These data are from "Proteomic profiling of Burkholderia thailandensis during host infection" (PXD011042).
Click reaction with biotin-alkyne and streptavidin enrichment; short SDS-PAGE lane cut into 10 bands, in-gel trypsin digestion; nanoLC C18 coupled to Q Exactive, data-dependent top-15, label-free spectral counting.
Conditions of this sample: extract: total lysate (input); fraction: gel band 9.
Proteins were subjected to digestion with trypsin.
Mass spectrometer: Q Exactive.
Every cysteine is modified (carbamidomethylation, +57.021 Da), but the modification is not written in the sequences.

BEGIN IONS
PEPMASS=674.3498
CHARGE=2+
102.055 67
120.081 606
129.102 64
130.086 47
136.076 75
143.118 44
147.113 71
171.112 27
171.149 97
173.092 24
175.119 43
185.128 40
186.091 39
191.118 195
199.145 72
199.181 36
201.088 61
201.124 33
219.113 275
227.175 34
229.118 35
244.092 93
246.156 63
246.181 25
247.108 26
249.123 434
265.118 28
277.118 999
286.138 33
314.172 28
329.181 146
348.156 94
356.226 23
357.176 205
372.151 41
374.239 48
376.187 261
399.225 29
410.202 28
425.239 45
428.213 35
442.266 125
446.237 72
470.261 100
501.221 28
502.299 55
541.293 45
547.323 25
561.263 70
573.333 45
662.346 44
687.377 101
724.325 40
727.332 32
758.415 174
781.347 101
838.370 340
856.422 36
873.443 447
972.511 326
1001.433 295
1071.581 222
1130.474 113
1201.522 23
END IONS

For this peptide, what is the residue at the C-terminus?
K, that is, lysine.

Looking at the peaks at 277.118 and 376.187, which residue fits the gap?
The residue mass of valine (V) is 99.068, which matches the gap of 99.069.

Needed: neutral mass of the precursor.
1346.685 Da, which is the difference m/z − 1.00728 multiplied by 2.

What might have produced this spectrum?
FEVVDANAQQVK
Posterior probability: 99%
Alternatives: nothing close

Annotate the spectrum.
102.055 = imm E; 120.081 = imm F; 129.102 = y1-H2O; 130.086 = y1-NH3; 147.113 = y1; 171.149 = internal VV-CO; 199.145 = internal VV; 201.124 = internal EV-CO; 229.118 = internal EV; 246.181 = y2; 249.123 = a2; 277.118 = b2; 286.138 = internal VDA; 314.172 = internal VVD; 356.226 = y3-H2O; 372.151 = internal DANA; 374.239 = y3; 376.187 = b3; 502.299 = y4; 573.333 = y5; 687.377 = y6; 758.415 = y7; 856.422 = y8-NH3; 873.443 = y8; 972.511 = y9; 1071.581 = y10

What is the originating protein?
Threonine synthase (thrC, A0AAW9CXG0, Burkholderia thailandensis), residues 463 to 474.

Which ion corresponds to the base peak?
Ion: b2. m/z: 277.118. Corresponds to the first 2 residues (FE), charge 1+.

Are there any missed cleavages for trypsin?
None were missed.

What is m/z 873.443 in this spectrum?
Ion: y8. m/z: 873.443. Corresponds to the last 8 residues (DANAQQVK), charge 1+.